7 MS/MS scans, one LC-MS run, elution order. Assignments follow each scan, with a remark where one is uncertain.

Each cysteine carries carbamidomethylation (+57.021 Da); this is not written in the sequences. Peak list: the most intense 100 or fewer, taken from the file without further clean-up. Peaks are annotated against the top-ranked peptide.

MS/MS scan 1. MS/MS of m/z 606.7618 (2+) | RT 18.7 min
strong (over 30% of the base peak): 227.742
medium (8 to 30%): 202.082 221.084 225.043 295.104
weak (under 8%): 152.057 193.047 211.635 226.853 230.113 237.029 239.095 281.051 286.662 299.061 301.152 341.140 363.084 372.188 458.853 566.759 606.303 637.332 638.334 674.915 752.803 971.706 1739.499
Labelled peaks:
- b2 +SN, 202.082
- b3 +V, 301.152
- b4 +A, 372.188
Assignment: SNVASTAACSSAS - 0.65

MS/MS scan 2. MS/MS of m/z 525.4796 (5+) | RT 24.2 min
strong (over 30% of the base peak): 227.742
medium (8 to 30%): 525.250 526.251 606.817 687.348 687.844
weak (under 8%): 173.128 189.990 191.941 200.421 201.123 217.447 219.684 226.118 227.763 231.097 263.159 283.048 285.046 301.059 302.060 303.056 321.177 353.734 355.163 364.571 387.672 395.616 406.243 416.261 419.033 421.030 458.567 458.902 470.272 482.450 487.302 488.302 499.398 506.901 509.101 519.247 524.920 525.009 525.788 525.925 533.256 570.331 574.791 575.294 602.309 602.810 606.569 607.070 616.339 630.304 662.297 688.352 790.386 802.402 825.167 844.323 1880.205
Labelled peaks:
- y3 +SSK, 321.177
- y5 +PD, 533.256
- y6 +E, 662.297
- y7 +K, 790.386
- y11^2, 574.791
- y13^2 +PQ, 687.348
- y13^3, 458.567
- b2 +LS, 201.123
- y12-NH3^2, 630.304
- a2, 173.128
- y13^3 M+1, 458.902
- y11^2 M+1, 575.294
- y13^2 M+1, 687.844
- y13^2 M+2, 688.352
Assignment: LSPQRPLTTQQPQSGTLKEPDSSK - 0.90

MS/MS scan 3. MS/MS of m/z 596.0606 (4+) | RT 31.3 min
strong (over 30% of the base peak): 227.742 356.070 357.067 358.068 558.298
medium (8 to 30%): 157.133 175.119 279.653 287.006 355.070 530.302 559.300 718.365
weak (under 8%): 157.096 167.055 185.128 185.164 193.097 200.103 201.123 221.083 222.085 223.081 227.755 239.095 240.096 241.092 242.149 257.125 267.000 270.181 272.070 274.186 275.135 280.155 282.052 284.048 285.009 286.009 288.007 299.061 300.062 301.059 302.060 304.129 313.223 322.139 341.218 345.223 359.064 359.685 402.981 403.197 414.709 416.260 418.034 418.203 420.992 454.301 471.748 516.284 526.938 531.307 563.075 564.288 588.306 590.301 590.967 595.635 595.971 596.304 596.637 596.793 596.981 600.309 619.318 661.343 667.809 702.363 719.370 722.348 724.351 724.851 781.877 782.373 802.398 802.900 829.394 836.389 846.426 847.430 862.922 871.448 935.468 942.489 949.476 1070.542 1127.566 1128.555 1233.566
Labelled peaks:
- y1 +R, 175.119
- y5, 558.298
- y5^2, 279.653
- y15^2, 846.426
- b3 +GYT, 322.139
- b16^2, 862.922
- b3-H2O, 304.129
- b4-H2O, 403.197
- b5-H2O, 516.284
- a2, 193.097
- y5^2 M+1, 280.155
- y5 M+1, 559.300
Assignment: GYTVLGVEGHVQEVQQVPASQR - 0.90

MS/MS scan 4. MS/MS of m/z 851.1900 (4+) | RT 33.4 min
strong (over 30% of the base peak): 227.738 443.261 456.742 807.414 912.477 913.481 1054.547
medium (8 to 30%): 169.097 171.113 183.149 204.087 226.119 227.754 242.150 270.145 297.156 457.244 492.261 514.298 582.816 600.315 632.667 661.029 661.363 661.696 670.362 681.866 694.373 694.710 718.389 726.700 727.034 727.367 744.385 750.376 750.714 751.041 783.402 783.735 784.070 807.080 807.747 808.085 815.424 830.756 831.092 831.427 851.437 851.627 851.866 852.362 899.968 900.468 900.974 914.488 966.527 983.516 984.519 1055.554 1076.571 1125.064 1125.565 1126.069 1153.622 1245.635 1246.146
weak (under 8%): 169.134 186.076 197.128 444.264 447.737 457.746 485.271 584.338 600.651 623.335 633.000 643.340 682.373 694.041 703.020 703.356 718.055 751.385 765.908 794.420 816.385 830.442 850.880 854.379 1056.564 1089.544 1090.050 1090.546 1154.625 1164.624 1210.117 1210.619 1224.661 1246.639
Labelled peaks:
- y4, 443.261
- y5 +A, 514.298
- y6 +E, 643.340
- y7 +T, 744.385
- y8 +A, 815.424
- y9 +P, 912.477
- y9^2, 456.742
- y10 +A, 983.516
- y10^2, 492.261
- y11 +A, 1054.547
- y12 +V, 1153.622
- y13 +A, 1224.661
- b2 +VP, 197.128
- b6, 584.338
- b10, 966.527
- b12 +PT, 1164.624
- b12^2, 582.816
- b14^2 +PT, 681.866
- b16^2 +PA, 765.908
- b17^2 +G, 794.420
- b23^2, 1089.544
- b24^2 +A, 1125.064
- b26^2 +VA, 1210.117
- b27^2 +A, 1245.635
- y9-H2O^2, 447.737
- b20-H3PO4^2, 899.968
- a2, 169.134
- internal-PA, 169.097
- internal-AV, 171.113
- internal-PQ, 226.119
- internal-AAV, 242.150
- internal-PAT, 270.145
- internal-APQ, 297.156
- internal-PATSK, 485.271
- y4 M+1, 444.264
- y9^2 M+1, 457.244
- y9^2 M+2, 457.746
- b14^2 M+1, 682.373
- b20-H3PO4^2 M+1, 900.468
- b20-H3PO4^2 M+2, 900.974
- y9 M+1, 913.481
- y9 M+2, 914.488
- y10 M+1, 984.519
- y11 M+1, 1055.554
- y11 M+2, 1056.564
- b23^2 M+1, 1090.050
- b23^2 M+2, 1090.546
- b24^2 M+1, 1125.565
- b24^2 M+2, 1126.069
- y12 M+1, 1154.625
- b26^2 M+1, 1210.619
- b27^2 M+1, 1246.146
- b27^2 M+2, 1246.639
Assignment: VPATSKPSPTPTPTPAGAAS(ph)PLAAVAAPATEAPQAK - 0.95

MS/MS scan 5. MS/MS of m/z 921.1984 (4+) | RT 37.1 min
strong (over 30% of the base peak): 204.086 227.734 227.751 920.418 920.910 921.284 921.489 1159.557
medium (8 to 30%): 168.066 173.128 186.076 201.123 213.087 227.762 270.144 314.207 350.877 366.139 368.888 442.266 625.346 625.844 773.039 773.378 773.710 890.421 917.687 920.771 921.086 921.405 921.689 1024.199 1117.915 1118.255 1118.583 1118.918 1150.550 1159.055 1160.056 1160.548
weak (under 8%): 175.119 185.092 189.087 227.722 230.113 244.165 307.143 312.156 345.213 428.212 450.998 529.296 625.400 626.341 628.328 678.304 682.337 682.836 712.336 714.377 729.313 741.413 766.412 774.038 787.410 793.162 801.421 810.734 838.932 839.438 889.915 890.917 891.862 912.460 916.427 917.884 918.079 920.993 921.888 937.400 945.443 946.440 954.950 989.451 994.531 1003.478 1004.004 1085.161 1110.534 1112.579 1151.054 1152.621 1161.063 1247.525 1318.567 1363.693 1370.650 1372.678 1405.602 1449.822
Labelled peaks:
- y3 +PTK, 345.213
- y4 +P, 442.266
- y5 +S, 529.296
- y7 +GQ, 714.377
- y13, 1370.650
- y17^2, 889.915
- y19^2 +VQ, 1003.478
- y21^2 +DV, 1110.534
- y22^2 +P, 1159.055
- y22^3, 773.039
- y23^3 +L, 810.734
- y31^3, 1085.161
- b2 +SL, 201.123
- b3 +L, 314.207
- y18-NH3^2, 945.443
- y22-NH3^2, 1150.550
- a2, 173.128
- internal-PDV, 312.156
- y22^3 M+1, 773.378
- y22^3 M+2, 773.710
- y22^3 M+3, 774.038
- y17^2 M+1, 890.421
- y17^2 M+2, 890.917
- y22-NH3^2 M+1, 1151.054
- y22^2 M+1, 1159.557
- y22^2 M+2, 1160.056
- y22^2 M+3, 1160.548
Assignment: SLLLADSN(deam)GYTNLPDVVQPSHSPTENSQGQSPPTK at M+2 - 0.75; SLLLADSNGYTN(deam)LPDVVQPSHSPTENSQGQSPPTK at M+2 - 0.10

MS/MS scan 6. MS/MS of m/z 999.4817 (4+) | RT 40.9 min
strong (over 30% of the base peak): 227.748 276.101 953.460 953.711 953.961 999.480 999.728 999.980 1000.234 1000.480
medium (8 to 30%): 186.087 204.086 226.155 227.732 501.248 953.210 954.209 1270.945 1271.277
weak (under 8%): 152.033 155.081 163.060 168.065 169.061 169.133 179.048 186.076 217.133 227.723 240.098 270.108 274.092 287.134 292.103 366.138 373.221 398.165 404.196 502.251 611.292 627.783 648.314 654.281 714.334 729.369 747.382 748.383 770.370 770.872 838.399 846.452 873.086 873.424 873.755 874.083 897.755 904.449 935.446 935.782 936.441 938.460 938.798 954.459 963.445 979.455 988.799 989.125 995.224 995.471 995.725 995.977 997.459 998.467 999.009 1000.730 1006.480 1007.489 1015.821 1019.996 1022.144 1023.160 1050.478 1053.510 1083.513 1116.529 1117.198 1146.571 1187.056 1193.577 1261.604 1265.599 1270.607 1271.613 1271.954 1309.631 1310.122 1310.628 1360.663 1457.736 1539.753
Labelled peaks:
- y1 +C, 179.048
- y2 +P, 276.101
- y3 +K, 404.196
- y4 +P, 501.248
- y5 +F, 648.314
- y6 +V, 747.382
- y7 +V, 846.452
- y8 +C, 1006.480
- y14^2, 838.399
- y20^2, 1187.056
- y22^3 +PF, 873.086
- y24^3 +PV, 938.460
- y33^3, 1270.607
- y33^4, 953.210
- b2 +GQ, 186.087
- b28^3, 1050.478
- b29^3 +V, 1083.513
- b30^3 +V, 1116.529
- y17-NH3^2, 995.471
- b2-NH3, 169.061
- parent-NH3^4, 995.224
- parent^4, 999.480
- internal-PGD, 270.108
- internal-FPK, 373.221
- internal-QPGD, 398.165
- internal-PFHTQ, 611.292
- internal-PGDQQQ, 654.281
- y4 M+1, 502.251
- y6 M+1, 748.383
- y22^3 M+1, 873.424
- y22^3 M+2, 873.755
- y22^3 M+3, 874.083
- y24^3 M+1, 938.798
- y33^4 M+1, 953.460
- y33^4 M+2, 953.711
- y33^4 M+3, 953.961
- y17-NH3^2 M+1, 995.977
- parent^4 M+1, 999.728
- parent^4 M+2, 999.980
- parent^4 M+3, 1000.234
- y8 M+1, 1007.489
- y33^3 M+1, 1270.945
- y33^3 M+2, 1271.277
- y33^3 M+3, 1271.613
Assignment: GQPGDQQQLTEPVPFHTQPFSHYGQALCVVFPKPC - 0.90

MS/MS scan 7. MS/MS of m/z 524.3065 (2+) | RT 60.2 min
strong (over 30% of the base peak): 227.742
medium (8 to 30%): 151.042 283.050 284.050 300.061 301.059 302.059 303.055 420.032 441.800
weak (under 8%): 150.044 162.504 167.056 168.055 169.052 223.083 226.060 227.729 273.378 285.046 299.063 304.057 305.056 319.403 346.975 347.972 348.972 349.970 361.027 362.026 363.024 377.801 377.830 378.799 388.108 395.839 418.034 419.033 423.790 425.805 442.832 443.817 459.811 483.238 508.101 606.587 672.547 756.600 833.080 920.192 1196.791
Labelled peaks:
- y4, 483.238
Assignment: PQIILNHGR - 0.40

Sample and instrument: Protease for the digest: trypsin. These are HCD spectra.